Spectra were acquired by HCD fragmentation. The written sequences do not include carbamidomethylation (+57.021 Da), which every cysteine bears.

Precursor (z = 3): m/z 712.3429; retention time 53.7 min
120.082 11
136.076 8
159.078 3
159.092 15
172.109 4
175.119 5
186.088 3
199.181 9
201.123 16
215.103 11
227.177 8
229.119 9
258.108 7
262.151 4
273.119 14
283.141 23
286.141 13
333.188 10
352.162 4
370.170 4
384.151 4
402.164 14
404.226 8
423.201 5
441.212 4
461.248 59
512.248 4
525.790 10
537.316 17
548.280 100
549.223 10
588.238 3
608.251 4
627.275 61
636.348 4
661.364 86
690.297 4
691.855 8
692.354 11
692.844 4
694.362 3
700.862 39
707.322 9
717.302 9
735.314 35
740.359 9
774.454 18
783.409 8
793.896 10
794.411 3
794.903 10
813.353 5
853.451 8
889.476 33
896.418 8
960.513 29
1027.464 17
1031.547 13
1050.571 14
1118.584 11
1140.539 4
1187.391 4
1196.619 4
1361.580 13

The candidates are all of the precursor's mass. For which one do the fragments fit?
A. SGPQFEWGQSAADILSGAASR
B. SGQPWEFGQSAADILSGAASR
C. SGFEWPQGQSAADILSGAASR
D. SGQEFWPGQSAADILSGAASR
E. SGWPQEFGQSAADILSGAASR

Answer D: SGQEFWPGQSAADILSGAASR.

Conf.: 99%
Explained peaks: 175.119 is y1, 262.151 is y2, 333.188 is y3, 404.226 is y4, 461.248 is y5, 548.280 is y6, 661.364 is y7, 774.454 is y8, 889.476 is y9, 960.513 is y10, 1031.547 is y11, 1118.584 is y12, 700.862 is y15^2, 793.896 is y16^2, 273.119 is b3, 402.164 is b4, 735.314 is b6, 1361.580 is b13, 691.855 is y15-18^2, 692.354 is y15-17^2, 384.151 is b4-18, 717.302 is b6-18, 159.078 is SA internal, 186.088 is GQ internal, 199.181 is IL-28 internal, 201.123 is LS internal, 227.177 is IL internal, 229.119 is DI internal, 258.108 is QE internal, 283.141 is PGQ internal, 370.170 is PGQS internal, 441.212 is PGQSA internal, 512.248 is PGQSAA internal, 120.082 is imm. F, 159.092 is imm. W